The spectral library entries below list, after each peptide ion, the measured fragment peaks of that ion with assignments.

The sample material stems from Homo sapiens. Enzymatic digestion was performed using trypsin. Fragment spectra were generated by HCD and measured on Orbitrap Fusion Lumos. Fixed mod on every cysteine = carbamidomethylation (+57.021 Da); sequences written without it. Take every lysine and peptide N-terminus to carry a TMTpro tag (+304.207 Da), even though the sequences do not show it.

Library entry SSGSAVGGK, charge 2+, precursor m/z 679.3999
(175.118,101) / (230.170,193) / (305.214,130) [tag ion] / (392.246,153) [b1]
(420.241,118) / (451.319,112) [y1] / (479.278,77) [b2] / (491.278,81)
(508.341,153) [y2] / (565.362,556) [y3] / (623.331,140) [b4] / (664.431,153) [y4]
(670.341,94) / (670.394,116) [precursor-H2O++] / (670.833,121) / (694.368,331) [b5]
(735.467,121) [y5] / (765.442,77) [a6] / (793.437,408) [b6] / (850.457,158) [b7]
(879.520,108) [y7] / (907.479,115) [b8] / (937.448,129) / (938.450,477)
(966.552,194) [y8] / (1053.582,176) / (1128.626,168) / (1184.545,89)
(1185.542,94) / (1196.546,281) / (1196.652,471) / (1197.546,334)
(1197.652,517) / (1199.555,237) / (1200.557,416) / (1200.663,576)
(1201.560,497) / (1201.666,676) / (1202.564,786) / (1202.671,1000)
Confidence: very strong

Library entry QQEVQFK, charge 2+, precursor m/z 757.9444
(178.239,72) / (230.170,374) / (232.176,94) / (233.180,98)
(305.214,233) [tag ion] / (388.287,75) / (405.278,161) [a1] / (433.273,537) [b1]
(451.320,537) [y1] / (561.332,222) [b2] / (598.389,511) [y2] / (637.401,113)
(662.380,116) [a3] / (690.375,687) [b3] / (709.421,162) [y3-NH3] / (726.447,438) [y3]
(749.431,237) [precursor-NH3++] / (761.449,106) [a4] / (789.444,581) [b4] / (825.517,269) [y4]
(878.458,97) / (889.506,74) [a5] / (917.502,566) [b5] / (954.559,207) [y5]
(1036.576,77) [a6] / (1064.572,273) [b6] / (1082.616,274) [y6] / (1210.676,137)
(1283.715,60) / (1285.722,208) / (1336.721,82) / (1337.724,92)
(1340.739,120) / (1341.739,142) / (1342.745,153) / (1353.741,317)
(1354.746,606) / (1357.756,588) / (1358.758,598) / (1359.766,1000)
Confidence: very strong

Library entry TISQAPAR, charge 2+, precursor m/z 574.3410
(169.097,23) / (175.118,87) [y1] / (230.170,49) / (305.214,26) [tag ion]
(326.182,148) [y3-NH3] / (343.208,52) [y3] / (397.219,24) [y4-NH3] / (406.261,63) [b1]
(414.245,30) [y4] / (519.345,47) [b2] / (541.346,20) / (541.848,20)
(542.303,19) [y5] / (542.348,49) / (552.328,39) / (565.335,75) [precursor-H2O++]
(606.377,38) [b3] / (629.335,45) [y6] / (716.424,20) [b4-H2O] / (734.436,86) [b4]
(742.420,57) [y7] / (777.478,18) [a5] / (805.472,186) [b5] / (843.464,46)
(916.502,18) / (918.510,109) / (970.513,25) / (973.559,38) [b7]
(974.532,26) / (975.532,77) / (986.536,215) / (987.537,314)
(990.547,403) / (991.550,431) / (992.555,1000) / (1016.536,21)
(1017.539,30) / (1019.545,33) / (1020.549,52) / (1021.551,64)
Confidence: very strong